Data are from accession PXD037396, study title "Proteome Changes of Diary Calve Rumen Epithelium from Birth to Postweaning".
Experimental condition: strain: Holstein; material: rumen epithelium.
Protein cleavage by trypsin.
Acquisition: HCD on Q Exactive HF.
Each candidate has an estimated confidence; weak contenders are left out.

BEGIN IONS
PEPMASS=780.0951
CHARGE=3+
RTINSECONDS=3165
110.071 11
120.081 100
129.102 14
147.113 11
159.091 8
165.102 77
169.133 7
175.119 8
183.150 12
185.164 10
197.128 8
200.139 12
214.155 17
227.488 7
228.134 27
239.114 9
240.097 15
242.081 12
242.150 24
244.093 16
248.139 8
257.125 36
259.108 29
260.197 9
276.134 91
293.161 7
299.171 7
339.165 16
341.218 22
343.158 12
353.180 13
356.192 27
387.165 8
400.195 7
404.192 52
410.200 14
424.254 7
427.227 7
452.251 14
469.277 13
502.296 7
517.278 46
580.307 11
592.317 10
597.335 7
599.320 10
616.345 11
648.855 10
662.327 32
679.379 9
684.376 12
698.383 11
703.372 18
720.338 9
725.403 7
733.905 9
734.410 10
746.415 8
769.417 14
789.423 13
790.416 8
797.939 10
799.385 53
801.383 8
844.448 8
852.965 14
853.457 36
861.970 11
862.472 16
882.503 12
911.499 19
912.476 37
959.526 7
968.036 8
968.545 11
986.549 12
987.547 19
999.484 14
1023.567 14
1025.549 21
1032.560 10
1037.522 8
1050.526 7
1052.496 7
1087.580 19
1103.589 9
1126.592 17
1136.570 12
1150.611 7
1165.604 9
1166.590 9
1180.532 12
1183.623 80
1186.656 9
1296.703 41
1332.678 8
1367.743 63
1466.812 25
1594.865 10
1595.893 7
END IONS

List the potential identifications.
FQQLVQQVALGTLLHC(+57.02)QNLK (99%)

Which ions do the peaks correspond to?
147.113 → y1
260.197 → y2
502.296 → y4
662.327 → y5
799.385 → y6
400.195 → y6++
912.476 → y7
1025.549 → y8
1126.592 → y9
1183.623 → y10
592.317 → y10++
1296.703 → y11
648.855 → y11++
1367.743 → y12
684.376 → y12++
1466.812 → y13
733.905 → y13++
1594.865 → y14
797.939 → y14++
861.970 → y15++
911.499 → y16++
968.036 → y17++
276.134 → b2
404.192 → b3
517.278 → b4
616.345 → b5
129.102 → y1-H2O
1165.604 → y10-H2O
1166.590 → y10-NH3
725.403 → y13-NH3++
789.423 → y14-NH3++
852.965 → y15-H2O++
853.457 → y15-NH3++
959.526 → y17-NH3++
1023.567 → y18-NH3++
259.108 → b2-NH3
387.165 → b3-NH3
599.320 → b5-NH3
1087.580 → b19-H2O++
248.139 → a2
200.139 → VQ-CO internal
214.155 → QL-CO internal
228.134 → VQ internal
242.150 → QL internal
257.125 → QQ internal
299.171 → QVA internal
341.218 → QLV internal
356.192 → VQQ internal
427.227 → QQVA internal
469.277 → QQLV internal
110.071 → immonium H
120.081 → immonium F
734.410 → y13++ iso1
862.472 → y15++ iso1
968.545 → y17++ iso1

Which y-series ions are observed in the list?
y1, y2, y4, y5, y6, y7, y8, y9, y10, y11, y12, y13, y14, y15, y16 and y17.

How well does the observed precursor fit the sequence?
We calculate m/z 780.0949, so the error is +0.3 ppm.

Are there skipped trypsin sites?
No site was missed.